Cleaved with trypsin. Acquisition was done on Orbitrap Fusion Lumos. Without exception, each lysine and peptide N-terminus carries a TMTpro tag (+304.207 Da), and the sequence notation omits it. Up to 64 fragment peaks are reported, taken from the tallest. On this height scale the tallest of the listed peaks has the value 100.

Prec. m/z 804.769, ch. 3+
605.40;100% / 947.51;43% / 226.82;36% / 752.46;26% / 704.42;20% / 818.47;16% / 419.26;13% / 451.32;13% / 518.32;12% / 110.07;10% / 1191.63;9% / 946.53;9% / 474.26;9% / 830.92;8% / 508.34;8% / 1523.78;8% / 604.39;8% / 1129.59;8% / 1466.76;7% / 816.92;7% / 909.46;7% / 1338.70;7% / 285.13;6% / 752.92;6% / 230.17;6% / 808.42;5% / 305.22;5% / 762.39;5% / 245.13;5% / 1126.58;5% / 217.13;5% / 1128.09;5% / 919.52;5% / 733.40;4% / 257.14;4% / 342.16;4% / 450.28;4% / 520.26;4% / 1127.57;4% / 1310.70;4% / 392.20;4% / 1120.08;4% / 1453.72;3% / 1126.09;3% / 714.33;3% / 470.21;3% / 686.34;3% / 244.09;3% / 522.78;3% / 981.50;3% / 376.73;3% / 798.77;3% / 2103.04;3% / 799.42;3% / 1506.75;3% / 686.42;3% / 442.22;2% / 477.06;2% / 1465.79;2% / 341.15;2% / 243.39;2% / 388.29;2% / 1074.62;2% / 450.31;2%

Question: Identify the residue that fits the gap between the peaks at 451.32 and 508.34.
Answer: The gap amounts to 57.02; the matching residue is glycine (G) at residue mass 57.02.

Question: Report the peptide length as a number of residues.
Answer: 16 amino acid residues.

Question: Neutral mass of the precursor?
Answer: Evaluating 3 × (m/z − 1.00728) gives 2411.285 Da.

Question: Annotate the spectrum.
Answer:
| m/z | ion |
|---|---|
| 451.32 | y1 |
| 508.34 | y2 |
| 605.40 | y3 |
| 752.46 | y4 |
| 376.73 | y4^2 |
| 946.53 | y6 |
| 1465.79 | y10 |
| 733.40 | y10^2 |
| 419.26 | b1 |
| 518.32 | b2 |
| 704.42 | b4 |
| 818.47 | b5 |
| 947.51 | b6 |
| 1191.63 | b8 |
| 1338.70 | b9 |
| 1466.76 | b10 |
| 1523.78 | b11 |
| 830.92 | b12^2 |
| 981.50 | b15^2 |
| 686.42 | b4-18 |
| 1506.75 | b11-17 |
| 919.52 | a6 |
| 1310.70 | a9 |
| 798.77 | prec-18^3 |
| 217.13 | int(PF-28) |
| 244.09 | int(NE) |
| 245.13 | int(PF) |
| 257.14 | int(HF-28) |
| 285.13 | int(HF) |
| 341.15 | int(NEP) |
| 342.16 | int(GHF) |
| 392.20 | int(PFF) |
| 470.21 | int(FQGH) |
| 520.26 | int(PFFQ) |
| 714.33 | int(PFFQGH) |
| 110.07 | Imm-H |
| 305.22 | tag ion |

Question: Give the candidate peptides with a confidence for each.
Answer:
#1 NVSVNEPFFQGHFPGK (99%)

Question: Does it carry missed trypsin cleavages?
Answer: No, none.